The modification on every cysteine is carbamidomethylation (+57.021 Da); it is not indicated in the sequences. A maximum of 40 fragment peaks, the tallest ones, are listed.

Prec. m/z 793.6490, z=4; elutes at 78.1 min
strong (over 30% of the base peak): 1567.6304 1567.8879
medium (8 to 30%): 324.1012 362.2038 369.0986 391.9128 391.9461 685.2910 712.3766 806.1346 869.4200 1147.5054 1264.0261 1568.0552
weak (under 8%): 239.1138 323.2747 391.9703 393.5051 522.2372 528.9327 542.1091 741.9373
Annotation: {"b2": 239.1138, "y3": 362.2038, "y4": 522.2372, "y5": 685.2910, "b7": 712.3766, "y7": 869.4200}
Rank 1: HTGFVGLKNQGATCYLNSLLQALYCTNK
P(correct): 60%

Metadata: Sample origin: Schistosoma mansoni. The sample: material: esophageal fragment; time: adult, 45 days after mouse infection. Protease used: trypsin.